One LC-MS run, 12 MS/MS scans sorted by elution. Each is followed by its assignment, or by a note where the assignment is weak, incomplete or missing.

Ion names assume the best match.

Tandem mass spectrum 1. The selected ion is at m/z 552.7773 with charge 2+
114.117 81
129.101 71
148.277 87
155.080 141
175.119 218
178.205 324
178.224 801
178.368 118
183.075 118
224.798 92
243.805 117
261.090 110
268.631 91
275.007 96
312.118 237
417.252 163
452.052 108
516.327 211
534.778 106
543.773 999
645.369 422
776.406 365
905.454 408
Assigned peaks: 175.119 [y1]; 417.252 [y2]; 516.327 [y3]; 645.369 [y4]; 776.406 [y5]; 905.454 [y6]; 183.075 [b2-NH3]; 312.118 [b3-NH3]; 543.773 [parent-H2O²⁺]; 261.090 [int EM]
Best candidate: QAEMEVK[+114.0429]R (confidence 0.99)
Modified residues: a diglycine remnant of ubiquitin on K7
Matched intensity: 59%
Protein: UBX domain-containing protein 4 (UBXN4, Q92575)
Position in protein: 302-309
Protein's organism: Homo sapiens

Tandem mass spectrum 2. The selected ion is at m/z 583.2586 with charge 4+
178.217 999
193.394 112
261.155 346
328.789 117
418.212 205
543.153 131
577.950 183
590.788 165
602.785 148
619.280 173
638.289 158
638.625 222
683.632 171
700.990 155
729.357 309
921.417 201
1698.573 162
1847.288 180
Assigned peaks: 261.155 [y2]; 729.357 [y11²⁺]; 921.417 [y14²⁺]; 638.289 [y15³⁺]; 700.990 [y17³⁺]; 638.625 [y15³⁺ isotope]
Best candidate: DNSTAC[+57.0215]SHPVTK[+114.0429]HEFEDNK (confidence 0.85); DNSTAC[+57.0215]SHPVTKHEFEDNK[+114.0429] (confidence 0.05)
These differ only in where the modification sits.
Modified residues: carbamidomethylation on C6 and a diglycine remnant of ubiquitin on K12
Matched intensity: 34%
Protein: Zinc finger CCCH domain-containing protein 7A (ZC3H7A, Q8IWR0)
Position in protein: 589-607
Protein's organism: Homo sapiens

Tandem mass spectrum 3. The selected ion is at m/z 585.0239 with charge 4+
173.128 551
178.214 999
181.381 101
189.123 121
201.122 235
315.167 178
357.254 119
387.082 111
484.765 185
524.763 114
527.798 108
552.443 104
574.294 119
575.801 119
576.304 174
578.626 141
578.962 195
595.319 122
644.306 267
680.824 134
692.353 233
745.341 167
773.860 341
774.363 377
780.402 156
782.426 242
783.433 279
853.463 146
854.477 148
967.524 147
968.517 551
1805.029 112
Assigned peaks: 574.294 [y5]; 680.824 [y12²⁺]; 745.341 [y13²⁺]; 773.860 [y14²⁺]; 644.306 [b5]; 774.363 [y14²⁺ isotope]
Best candidate: K[+114.0429]DTQGFGEESREPSTGDNIR (confidence 0.90)
Modified residues: a diglycine remnant of ubiquitin on K1
Matched intensity: 20%
Protein: Small integral membrane protein 7 (SMIM7, Q9BQ49)
Position in protein: 26-45
Protein's organism: Homo sapiens

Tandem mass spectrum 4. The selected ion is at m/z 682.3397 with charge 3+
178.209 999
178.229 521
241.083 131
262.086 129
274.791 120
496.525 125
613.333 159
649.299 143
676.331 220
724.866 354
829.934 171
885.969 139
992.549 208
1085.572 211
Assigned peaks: 1085.572 [y9]; 676.331 [y11²⁺]; 724.866 [y12²⁺]; 829.934 [y14²⁺]; 241.083 [b2-NH3]
Best candidate: QEEPLPEHPQDGAK[+114.0429]LSR (confidence 0.90)
Modified residues: a diglycine remnant of ubiquitin on K14
Matched intensity: 30%
Protein: Multidrug and toxin extrusion protein 1 (SLC47A1, Q96FL8)
Position in protein: 523-539
Protein's organism: Homo sapiens

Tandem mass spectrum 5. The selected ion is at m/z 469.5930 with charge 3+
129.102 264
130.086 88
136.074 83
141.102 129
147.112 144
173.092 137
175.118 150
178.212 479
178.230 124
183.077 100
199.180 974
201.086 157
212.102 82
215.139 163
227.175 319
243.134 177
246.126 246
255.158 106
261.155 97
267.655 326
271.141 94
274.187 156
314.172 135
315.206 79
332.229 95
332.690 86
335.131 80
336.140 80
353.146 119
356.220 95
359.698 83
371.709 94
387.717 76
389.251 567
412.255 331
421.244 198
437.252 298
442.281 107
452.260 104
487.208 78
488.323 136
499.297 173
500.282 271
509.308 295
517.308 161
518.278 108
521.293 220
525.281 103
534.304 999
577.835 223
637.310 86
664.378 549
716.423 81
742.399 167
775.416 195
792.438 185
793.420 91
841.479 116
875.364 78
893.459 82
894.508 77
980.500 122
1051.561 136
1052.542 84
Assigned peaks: 147.112 [y1]; 389.251 [y2]; 517.308 [y3]; 664.378 [y4]; 332.690 [y4²⁺]; 792.438 [y5]; 980.500 [y7]; 1051.561 [y8]; 227.175 [b2]; 356.220 [b3]; 129.102 [y1-H2O]; 130.086 [y1-NH3]; 499.297 [y3-H2O]; 500.282 [y3-NH3]; 775.416 [y5-NH3]; 199.180 [a2]; 314.172 [int LEA]
Best candidate: LLEASTQFQK[+114.0429]K (confidence 0.99)
Modified residues: a diglycine remnant of ubiquitin on K10
Matched intensity: 37%
Protein: Solute carrier family 12 member 2 (SLC12A2, P55011)
Position in protein: 1008-1018
Protein's organism: Homo sapiens

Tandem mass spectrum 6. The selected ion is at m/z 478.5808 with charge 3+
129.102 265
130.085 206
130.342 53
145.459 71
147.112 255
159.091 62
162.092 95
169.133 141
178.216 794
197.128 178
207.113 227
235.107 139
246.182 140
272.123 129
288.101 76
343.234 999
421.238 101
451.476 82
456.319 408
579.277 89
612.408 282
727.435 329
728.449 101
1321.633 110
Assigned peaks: 147.112 [y1]; 246.182 [y2]; 343.234 [y3]; 456.319 [y4]; 612.408 [y6]; 727.435 [y7]; 235.107 [b2]; 129.102 [y1-H2O]; 130.085 [y1-NH3]; 207.113 [a2]; 169.133 [int PV-CO]; 197.128 [int PV]; 272.123 [int DGV]
Best candidate: FSDDK[+114.0429]DGVLPVK (confidence 0.99)
Modified residues: a diglycine remnant of ubiquitin on K5
Matched intensity: 69%
Protein: Rab3 GTPase-activating protein non-catalytic subunit (RAB3GAP2, Q9H2M9)
Position in protein: 700-711
Protein's organism: Homo sapiens

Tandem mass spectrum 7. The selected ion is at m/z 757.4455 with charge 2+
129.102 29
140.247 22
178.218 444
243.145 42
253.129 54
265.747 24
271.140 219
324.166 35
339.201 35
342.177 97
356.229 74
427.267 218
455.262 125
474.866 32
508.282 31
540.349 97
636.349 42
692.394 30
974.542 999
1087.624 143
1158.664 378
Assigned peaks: 636.349 [y5]; 974.542 [y8]; 1087.624 [y9]; 1158.664 [y10]; 356.229 [b2]; 427.267 [b3]; 540.349 [b4]; 692.394 [y11-NH3²⁺]; 339.201 [b2-NH3]
Best candidate: IK[+114.0429]AIPQLQGYLR (confidence 0.90)
Modified residues: a diglycine remnant of ubiquitin on K2
Matched intensity: 64%
Protein: Large ribosomal subunit protein eL6 (RPL6, Q02878)
Position in protein: 261-272
Protein's organism: Homo sapiens

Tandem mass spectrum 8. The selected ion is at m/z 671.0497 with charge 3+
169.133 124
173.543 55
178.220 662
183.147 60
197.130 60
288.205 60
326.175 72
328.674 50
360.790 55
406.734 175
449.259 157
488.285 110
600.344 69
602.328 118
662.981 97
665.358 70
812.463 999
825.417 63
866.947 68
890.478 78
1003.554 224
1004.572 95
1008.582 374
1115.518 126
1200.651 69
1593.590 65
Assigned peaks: 288.205 [y2]; 488.285 [y4]; 602.328 [y5]; 812.463 [y7]; 406.734 [y7²⁺]; 1008.582 [y9]; 890.478 [b6]; 1003.554 [b7]; 600.344 [b9²⁺]; 169.133 [int PV-CO]; 197.130 [int PV]
Best candidate: KLENYK[+114.0429]IPVPINAELR (confidence 0.50); K[+114.0429]LENYKIPVPINAELR (confidence 0.40)
These differ only in where the modification sits.
Protein: TATA-binding protein-associated factor 172 (BTAF1, O14981)
Position in protein: 1252-1267
Protein's organism: Homo sapiens

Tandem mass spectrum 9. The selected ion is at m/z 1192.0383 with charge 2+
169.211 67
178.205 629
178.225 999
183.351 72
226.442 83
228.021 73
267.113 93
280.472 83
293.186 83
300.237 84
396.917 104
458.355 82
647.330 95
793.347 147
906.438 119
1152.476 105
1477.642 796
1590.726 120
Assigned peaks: 1152.476 [y9]; 1477.642 [y12]; 1590.726 [y13]; 793.347 [b6]; 906.438 [b7]
Best candidate: SGQDYK[+114.0429]IPIDNMTNEMEQR (confidence 0.60)

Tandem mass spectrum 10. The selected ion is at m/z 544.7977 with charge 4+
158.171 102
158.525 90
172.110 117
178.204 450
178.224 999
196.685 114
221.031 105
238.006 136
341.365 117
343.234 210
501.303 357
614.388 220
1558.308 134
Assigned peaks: 343.234 [y3]; 501.303 [y5]; 614.388 [y6]; 172.110 [a2]
Best candidate: QAYVDKLEELMK[+114.0429]IGTPVK (confidence 0.40); QAYVDK[+114.0429]LEELMKIGTPVK (confidence 0.20)
These differ only in where the modification sits.

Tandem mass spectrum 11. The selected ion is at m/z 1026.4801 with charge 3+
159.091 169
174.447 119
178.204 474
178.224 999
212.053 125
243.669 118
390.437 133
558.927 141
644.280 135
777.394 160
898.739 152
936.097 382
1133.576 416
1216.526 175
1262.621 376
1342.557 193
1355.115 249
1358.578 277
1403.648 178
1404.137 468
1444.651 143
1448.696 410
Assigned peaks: 1133.576 [y8]; 1262.621 [y9]; 1448.696 [y10]; 1355.115 [y22²⁺]; 1403.648 [y23²⁺]; 936.097 [y23³⁺]; 159.091 [W immonium]
Best candidate: GLTPPASYNLDDDQAAWENELQK[+114.0429]MTR (confidence 0.60)

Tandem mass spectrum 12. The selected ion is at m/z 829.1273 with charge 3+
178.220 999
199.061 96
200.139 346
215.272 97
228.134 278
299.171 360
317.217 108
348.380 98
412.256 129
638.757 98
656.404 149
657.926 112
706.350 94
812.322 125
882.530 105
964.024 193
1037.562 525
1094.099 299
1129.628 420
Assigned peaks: 317.217 [y3]; 656.404 [y11²⁺]; 964.024 [y16²⁺]; 1037.562 [y17²⁺]; 1094.099 [y18²⁺]; 1129.628 [y19²⁺]; 228.134 [b2]; 299.171 [b3]; 412.256 [b4]; 200.139 [a2]
Best candidate: NLALFEEELDIRPK[+114.0429]VSSLLGK (confidence 0.85)
Modified residues: a diglycine remnant of ubiquitin on K14
Matched intensity: 61%
Protein: Solute carrier family 12 member 4 (SLC12A4, Q9UP95)
Position in protein: 65-85
Protein's organism: Homo sapiens

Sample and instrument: Species of origin: Homo sapiens. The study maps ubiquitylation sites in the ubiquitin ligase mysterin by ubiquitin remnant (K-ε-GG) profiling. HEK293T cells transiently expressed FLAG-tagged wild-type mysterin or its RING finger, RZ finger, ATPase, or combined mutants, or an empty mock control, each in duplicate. Sample details: strain: HEK293T; material: cells; genotype: mysterin RING finger mutant (H4014N) overexpression; extract: K-ε-GG ubiquitin remnant peptide enrichment. Proteolysis was carried out with trypsin. The peptide ions were fragmented by HCD; the mass spectrometer was Orbitrap Fusion Lumos.